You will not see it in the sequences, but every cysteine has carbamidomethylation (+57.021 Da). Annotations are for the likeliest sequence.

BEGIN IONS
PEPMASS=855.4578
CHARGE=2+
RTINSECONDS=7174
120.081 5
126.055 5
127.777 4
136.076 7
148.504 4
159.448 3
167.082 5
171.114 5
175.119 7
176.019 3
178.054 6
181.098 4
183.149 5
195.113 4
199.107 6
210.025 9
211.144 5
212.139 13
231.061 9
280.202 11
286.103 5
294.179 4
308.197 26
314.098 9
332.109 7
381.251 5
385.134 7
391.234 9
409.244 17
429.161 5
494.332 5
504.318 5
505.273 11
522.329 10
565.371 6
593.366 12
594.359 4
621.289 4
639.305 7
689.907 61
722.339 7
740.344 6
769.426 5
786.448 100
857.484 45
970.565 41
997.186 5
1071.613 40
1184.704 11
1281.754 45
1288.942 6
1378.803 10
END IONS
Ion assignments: 171.114 (int. TP-CO) | 175.119 (y1) | 181.098 (int. TP-H2O) | 183.149 (int. PL-CO) | 195.113 (int. PP) | 199.107 (int. TP) | 211.144 (int. PL) | 231.061 (b2) | 308.197 (int. PPL) | 314.098 (b3-H2O) | 332.109 (b3) | 409.244 (int. TPPL) | 429.161 (b4) | 505.273 (y4) | 522.329 (int. PPLTL) | 593.366 (int. PPLTLA) | 621.289 (b6-H2O) | 639.305 (b6) | 689.907 (y13^2) | 722.339 (b7-H2O) | 740.344 (b7) | 769.426 (y7-NH3) | 786.448 (y7) | 857.484 (y8) | 970.565 (y9) | 1071.613 (y10) | 1184.704 (y11) | 1281.754 (y12) | 1378.803 (y13)
Peptide matches:
- DDTPPLTLAPALTQTR: near certain
Formula: C74H124N20O26; Calculated monoisotopic mass: 1708.8996 Da; Precursor error: +0.9 ppm; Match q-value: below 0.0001; From protein: Uncharacterized protein (LtaPh_2710600, A0A640KKI3); Position in protein: 577-592; Observed mass: 1708.901 Da

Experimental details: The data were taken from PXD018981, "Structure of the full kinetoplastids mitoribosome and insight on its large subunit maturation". Organisms in this study: Leishmania tarentolae and Trypanosoma cruzi cruzi. Digestion: trypsin. For these measurements the instrument was Q Exactive and fragmentation was done by HCD.